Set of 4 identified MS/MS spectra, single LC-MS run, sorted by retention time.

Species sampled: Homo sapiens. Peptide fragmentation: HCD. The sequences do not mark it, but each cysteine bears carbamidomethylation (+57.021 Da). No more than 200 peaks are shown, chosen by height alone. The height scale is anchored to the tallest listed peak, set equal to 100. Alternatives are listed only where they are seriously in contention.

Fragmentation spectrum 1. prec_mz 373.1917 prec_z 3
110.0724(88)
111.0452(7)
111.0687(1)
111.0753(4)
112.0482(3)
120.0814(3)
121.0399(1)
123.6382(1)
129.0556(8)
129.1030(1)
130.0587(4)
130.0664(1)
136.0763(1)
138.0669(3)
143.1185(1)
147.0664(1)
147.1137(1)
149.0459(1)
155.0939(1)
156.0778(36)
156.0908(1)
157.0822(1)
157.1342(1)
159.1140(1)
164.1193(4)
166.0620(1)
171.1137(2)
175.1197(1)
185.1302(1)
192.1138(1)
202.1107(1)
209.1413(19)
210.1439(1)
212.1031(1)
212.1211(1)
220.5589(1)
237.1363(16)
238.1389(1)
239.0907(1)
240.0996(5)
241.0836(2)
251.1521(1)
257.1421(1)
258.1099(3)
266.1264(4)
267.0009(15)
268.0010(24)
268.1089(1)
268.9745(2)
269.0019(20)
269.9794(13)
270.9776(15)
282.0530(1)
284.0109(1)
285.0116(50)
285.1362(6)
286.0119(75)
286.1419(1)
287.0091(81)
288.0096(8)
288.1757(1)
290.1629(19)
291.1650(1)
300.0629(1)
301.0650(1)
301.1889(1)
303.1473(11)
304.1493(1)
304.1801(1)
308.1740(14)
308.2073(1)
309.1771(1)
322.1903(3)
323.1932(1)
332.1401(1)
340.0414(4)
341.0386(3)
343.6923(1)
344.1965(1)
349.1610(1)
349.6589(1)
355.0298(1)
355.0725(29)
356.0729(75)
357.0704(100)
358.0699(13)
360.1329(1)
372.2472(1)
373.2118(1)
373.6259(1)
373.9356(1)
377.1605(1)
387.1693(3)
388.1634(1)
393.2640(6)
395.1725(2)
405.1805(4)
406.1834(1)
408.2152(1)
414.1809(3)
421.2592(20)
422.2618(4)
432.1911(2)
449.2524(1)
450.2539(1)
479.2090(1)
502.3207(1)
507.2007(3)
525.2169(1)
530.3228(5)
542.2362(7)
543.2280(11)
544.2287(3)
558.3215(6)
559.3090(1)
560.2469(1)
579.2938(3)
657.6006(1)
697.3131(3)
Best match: HVALHQEFH, 0.99
Organism: Homo sapiens
Peak identities: imm. H (110.0724) | y1 (156.0778) | b4 (421.2592) | b3-H2O (290.1629) | a2 (209.1413) | b2 (237.1363) | b3 (308.1740) | y4-NH3 (543.2280) | y2 (303.1473) | y4-H2O (542.2362) | y2-H2O (285.1362) | a4 (393.2640) | b5 (558.3215) | a5 (530.3228) | b4 13C (422.2618) | imm. H 13C (111.0753) | int(QEF) (405.1805) | int(ALH) (322.1903) | y3-H2O (414.1809) | imm. F (120.0814) | y5 (697.3131) | int(QEF-H2O) (387.1693) | y4-NH3 13C (544.2287) | y1-H2O (138.0669) | y3 (432.1911) | int(HQE) (395.1725) | b6^2+ (343.6923) | b2 13C (238.1389) | b3 13C (309.1771) | y1 13C (157.0822) | b3-H2O 13C (291.1650) | int(HQE-H2O) (377.1605) | y5^2+ (349.1610) | b7^2+ (408.2152) | int(QEF) 13C (406.1834) | y4 (560.2469) | y2-H2O 13C (286.1419) | y2 13C (304.1493) | a2 13C (210.1439) | b6^2+ 13C (344.1965) | int(ALH) 13C (323.1932)

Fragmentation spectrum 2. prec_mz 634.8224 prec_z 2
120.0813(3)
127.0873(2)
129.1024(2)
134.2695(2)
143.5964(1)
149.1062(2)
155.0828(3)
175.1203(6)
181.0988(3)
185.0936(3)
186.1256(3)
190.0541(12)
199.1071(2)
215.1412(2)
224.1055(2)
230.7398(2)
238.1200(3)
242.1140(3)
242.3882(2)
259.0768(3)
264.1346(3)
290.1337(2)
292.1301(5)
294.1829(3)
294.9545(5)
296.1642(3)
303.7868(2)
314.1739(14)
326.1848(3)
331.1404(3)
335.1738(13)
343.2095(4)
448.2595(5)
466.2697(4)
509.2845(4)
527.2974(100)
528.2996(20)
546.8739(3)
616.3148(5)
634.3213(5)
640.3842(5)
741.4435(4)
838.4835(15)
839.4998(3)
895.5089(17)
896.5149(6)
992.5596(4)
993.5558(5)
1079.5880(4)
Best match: [Acetyl]-M[Oxidation]SPGPTIPSPAR, 0.99
Organism: Homo sapiens
Peak identities: y5 (527.2974) | y5 13C (528.2996) | y9 (895.5089) | y8 (838.4835) | b1 (190.0541) | y1 (175.1203) | y9 13C (896.5149) | y6 (640.3842) | y10 13C (993.5558) | y9^2+ (448.2595) | y5-H2O (509.2845) | y10 (992.5596) | y11 (1079.5880) | y3 (343.2095) | int(PGPTI) (466.2697) | y7 (741.4435) | int(PG) (155.0828) | b2-H2O (259.0768) | int(PT-H2O) (181.0988) | int(SPG) (242.1140) | y3-NH3 (326.1848) | int(SP) (185.0936) | int(PT) (199.1071) | int(TI) (215.1412) | int(SPG-H2O) (224.1055) | int(PG-CO) (127.0873)

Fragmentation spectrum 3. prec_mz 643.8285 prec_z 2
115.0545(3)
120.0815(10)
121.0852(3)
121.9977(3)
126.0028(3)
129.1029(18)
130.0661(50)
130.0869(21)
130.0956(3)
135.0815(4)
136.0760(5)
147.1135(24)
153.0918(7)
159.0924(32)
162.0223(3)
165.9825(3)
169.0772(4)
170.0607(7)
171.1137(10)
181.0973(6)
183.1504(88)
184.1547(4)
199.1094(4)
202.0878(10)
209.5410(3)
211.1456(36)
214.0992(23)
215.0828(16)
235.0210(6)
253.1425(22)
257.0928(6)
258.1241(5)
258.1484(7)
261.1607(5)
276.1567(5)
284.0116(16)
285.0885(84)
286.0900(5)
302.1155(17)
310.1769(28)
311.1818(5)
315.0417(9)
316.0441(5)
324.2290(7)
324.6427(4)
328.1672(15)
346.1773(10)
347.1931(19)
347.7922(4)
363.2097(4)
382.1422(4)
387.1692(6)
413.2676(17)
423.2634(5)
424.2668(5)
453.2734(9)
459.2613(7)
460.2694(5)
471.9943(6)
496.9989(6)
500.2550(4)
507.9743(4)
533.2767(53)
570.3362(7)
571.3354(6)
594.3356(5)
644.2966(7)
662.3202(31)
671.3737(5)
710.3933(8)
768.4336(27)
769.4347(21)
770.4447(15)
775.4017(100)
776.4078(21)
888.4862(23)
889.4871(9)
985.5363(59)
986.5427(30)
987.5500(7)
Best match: WDPIIEWAEK, 0.99
Organism: Homo sapiens
Peak identities: y6 (775.4017) | y8 (985.5363) | y4 (533.2767) | imm. W (159.0924) | y5 (662.3202) | y8 13C (986.5427) | y1 (147.1135) | y7 (888.4862) | y6 13C (776.4078) | y1-NH3 (130.0869) | y3 (347.1931) | y1-H2O (129.1029) | b2 (302.1155) | int(PIIE) (453.2734) | y7 13C (889.4871) | int(PIIEWA) (710.3933) | y2-H2O (258.1484) | int(PII) (324.2290) | y8 13C2 (987.5500) | int(EWA) (387.1692) | y2 (276.1567) | int(IEWA) (500.2550)

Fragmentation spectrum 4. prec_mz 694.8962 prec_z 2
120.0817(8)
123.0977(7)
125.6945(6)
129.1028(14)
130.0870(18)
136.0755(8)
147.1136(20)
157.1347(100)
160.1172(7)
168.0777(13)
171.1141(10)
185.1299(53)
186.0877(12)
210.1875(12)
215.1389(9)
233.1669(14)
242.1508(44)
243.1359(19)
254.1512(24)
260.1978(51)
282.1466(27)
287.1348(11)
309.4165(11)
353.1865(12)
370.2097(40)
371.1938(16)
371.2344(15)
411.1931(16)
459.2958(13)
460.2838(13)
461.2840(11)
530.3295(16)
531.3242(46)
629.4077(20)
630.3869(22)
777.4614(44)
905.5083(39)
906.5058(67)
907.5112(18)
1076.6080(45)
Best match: ALQGIEFVAAQ[Deamidated]LK, 0.99
Organism: Homo sapiens
Peak identities: a2 (157.1347) | y8 (906.5058) | b2 (185.1299) | y2 (260.1978) | y5 (531.3242) | y10 (1076.6080) | int(LQ) (242.1508) | y7 (777.4614) | b4 (370.2097) | y6 (630.3869) | y1 (147.1136) | int(IE) (243.1359) | y1-NH3 (130.0870) | y8 13C (907.5112) | int(VAAQ[Deamidated]) (371.1938) | y3-H2O (371.2344) | y1-H2O (129.1028) | y4 (460.2838) | b4-NH3 (353.1865) | int(QG) (186.0877) | int(GI) (171.1141) | int(IE-CO) (215.1389) | imm. F (120.0817)